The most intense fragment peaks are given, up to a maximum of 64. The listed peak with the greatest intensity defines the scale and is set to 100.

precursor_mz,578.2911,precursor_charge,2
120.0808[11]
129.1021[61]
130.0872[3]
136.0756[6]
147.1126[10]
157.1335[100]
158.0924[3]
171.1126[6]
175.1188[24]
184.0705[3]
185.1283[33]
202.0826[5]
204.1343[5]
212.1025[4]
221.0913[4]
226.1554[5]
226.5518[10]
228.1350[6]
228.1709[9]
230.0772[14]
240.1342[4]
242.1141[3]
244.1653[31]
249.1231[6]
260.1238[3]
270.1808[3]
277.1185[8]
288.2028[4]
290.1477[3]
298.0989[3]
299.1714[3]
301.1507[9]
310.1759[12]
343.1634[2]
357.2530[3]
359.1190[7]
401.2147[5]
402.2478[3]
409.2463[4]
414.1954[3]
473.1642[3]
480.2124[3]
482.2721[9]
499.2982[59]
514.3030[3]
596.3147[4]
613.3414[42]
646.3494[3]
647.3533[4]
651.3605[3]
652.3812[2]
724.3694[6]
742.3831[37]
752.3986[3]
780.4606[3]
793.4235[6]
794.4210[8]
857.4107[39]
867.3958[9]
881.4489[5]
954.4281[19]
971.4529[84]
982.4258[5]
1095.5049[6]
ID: ALNDENPNIR
Match probability: 99%
Elemental formula: C47H78N16O18
Precursor error: -0.3 ppm
Matched intensity: 64%
Backbone bonds with an ion: 8 of 9
Neutral mass: 1154.568 Da
Order not fixed by the main ion series: A1-L2
Assignments: 157.1335 a2, 158.0924 y1-NH3, 175.1188 y1, 185.1283 b2, 202.0826 internal-ND-CO, 212.1025 internal-NP, 228.1350 internal-LN, 230.0772 internal-ND, 288.2028 y2, 299.1714 b3, 343.1634 internal-LND, 359.1190 internal-NDE, 402.2478 y3, 414.1954 b4, 473.1642 internal-NDEN, 482.2721 y4-NH3, 499.2982 y4, 596.3147 y5-NH3, 613.3414 y5, 724.3694 y6-H2O, 742.3831 y6, 857.4107 y7, 954.4281 y8-NH3, 971.4529 y8

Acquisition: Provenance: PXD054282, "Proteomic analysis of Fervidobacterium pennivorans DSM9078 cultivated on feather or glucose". Origin (species): Fervidobacterium pennivorans DSM 9078. The study asks which enzymes the thermophilic anaerobe Fervidobacterium pennivorans DSM 9078 uses to degrade chicken feather keratin. Cells were grown with feather or glucose as the sole carbon source, and both the cellular proteome and the exoproteome were analysed by label-free shotgun proteomics. Sample conditions: strain: DSM 9078; genome: CP003260. The proteins were cleaved with trypsin. MS used: Orbitrap Exploris 480.